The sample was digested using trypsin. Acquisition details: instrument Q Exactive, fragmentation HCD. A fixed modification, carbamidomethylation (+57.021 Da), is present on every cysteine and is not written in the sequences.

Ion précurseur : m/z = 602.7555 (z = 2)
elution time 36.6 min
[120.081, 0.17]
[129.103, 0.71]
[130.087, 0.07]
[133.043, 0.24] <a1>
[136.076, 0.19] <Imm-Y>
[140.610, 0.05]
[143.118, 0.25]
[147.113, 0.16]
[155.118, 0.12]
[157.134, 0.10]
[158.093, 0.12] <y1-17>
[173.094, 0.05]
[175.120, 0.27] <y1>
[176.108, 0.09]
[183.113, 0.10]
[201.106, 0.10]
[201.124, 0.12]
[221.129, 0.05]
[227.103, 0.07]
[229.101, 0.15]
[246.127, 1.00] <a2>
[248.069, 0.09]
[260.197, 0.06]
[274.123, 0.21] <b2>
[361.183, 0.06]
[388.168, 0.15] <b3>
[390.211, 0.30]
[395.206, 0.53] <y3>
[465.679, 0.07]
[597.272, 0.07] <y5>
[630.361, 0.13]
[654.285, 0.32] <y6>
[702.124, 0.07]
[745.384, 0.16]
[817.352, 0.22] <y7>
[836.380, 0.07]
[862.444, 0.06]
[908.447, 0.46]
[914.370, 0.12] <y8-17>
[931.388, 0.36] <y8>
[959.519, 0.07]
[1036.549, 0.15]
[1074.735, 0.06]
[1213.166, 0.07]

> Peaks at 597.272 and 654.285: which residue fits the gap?
A difference of 57.013 is observed; it matches glycine (G), residue mass 57.021.

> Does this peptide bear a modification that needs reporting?
No, there is none to report.

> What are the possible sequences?
CLNYGSDGYR (99%)

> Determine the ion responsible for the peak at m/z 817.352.
That's y7 at m/z 817.352, in other words the last 7 residues (YGSDGYR), charge 1+.

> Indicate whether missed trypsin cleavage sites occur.
None were missed.